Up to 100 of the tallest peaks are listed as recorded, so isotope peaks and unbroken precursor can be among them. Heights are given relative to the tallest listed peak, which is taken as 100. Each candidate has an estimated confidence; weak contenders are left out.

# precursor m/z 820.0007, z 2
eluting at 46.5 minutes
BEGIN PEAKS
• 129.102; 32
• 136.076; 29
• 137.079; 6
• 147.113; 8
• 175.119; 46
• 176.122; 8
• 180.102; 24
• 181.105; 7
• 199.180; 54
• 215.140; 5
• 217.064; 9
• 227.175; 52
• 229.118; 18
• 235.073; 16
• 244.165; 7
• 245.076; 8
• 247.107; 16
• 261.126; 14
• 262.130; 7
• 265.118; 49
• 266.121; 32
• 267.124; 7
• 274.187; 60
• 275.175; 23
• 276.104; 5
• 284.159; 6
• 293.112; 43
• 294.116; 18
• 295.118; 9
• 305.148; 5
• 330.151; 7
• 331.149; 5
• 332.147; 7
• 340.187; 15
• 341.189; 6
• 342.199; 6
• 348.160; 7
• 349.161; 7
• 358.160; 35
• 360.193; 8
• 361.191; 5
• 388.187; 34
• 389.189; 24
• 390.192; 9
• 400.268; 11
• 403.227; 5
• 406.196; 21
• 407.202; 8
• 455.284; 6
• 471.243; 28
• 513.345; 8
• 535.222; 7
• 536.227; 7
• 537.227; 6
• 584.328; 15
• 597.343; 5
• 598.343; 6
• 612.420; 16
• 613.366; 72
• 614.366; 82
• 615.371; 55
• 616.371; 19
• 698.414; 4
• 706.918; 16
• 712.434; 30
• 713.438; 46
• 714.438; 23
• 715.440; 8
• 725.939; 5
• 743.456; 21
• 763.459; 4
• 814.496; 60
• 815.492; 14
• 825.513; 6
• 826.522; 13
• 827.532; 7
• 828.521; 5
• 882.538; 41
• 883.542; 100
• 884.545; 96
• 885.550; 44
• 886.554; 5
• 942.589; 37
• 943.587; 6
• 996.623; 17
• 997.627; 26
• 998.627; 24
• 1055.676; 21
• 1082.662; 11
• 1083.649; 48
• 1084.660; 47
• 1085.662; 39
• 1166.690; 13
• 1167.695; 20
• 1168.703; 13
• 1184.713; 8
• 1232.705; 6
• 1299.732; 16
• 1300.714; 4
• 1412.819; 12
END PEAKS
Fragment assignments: 147.113 y1 +K; 244.165 y2 +P; 400.268 y3 +R; 513.345 y4 +I; 612.420 y5 +V; 743.456 y6 +M; 814.496 y7 +A; 942.589 y8 +K; 1055.676 y9 +L; 1184.713 y10 +E; 1299.732 y11 +D; 1412.819 y12 +L; 706.918 y12^2; 763.459 y13^2 +L; 227.175 b2 +LL; 455.284 b4 +LD; 584.328 b5 +E; 825.513 b7 +LK; 698.414 b12^2; 129.102 y1-18; 1166.690 y10-18; 1167.695 y10-17; 199.180 a2; 342.199 int. LLD; 358.160 int. LDE; 471.243 int. LLDE; 815.492 y7 M+1; 943.587 y8 M+1; 1168.703 y10-17 M+1
Best match: LLLDELKAMVIRPK
Probability correct: 99%
PTMs: none | Elemental formula: C75H135N19O19S | Precursor error: -2.1 ppm | Share of listed intensity explained: 26% | Backbone bonds with an ion: 13 of 13 | Organism: Pyrococcus furiosus | Neutral mass: 1637.987 Da | Residues whose order the peaks leave open: none

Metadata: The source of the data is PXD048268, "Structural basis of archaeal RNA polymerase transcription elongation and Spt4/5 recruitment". The biological source of the sample is Pyrococcus furiosus. Structure-function study of archaeal RNA polymerase and Spt4/5 in Pyrococcus furiosus. Affinity purification-mass spectrometry compared His-tagged RNA polymerase (rpoD-tagged strain) pulldowns with a His-tag-only control strain to identify interacting proteins, four replicates each. Recorded for this sample: material: His-tag affinity eluate from cell lysate; genotype: His-tagged rpoD (RNA polymerase subunit D); treatment: pulldown bait: His-tagged RNA polymerase; time: 12 hours growth; medium: half-strength SME with yeast extract, peptone, pyruvate; setting: 95 °C, anaerobic. The protease here was trypsin. The spectra were recorded on Q Exactive HF.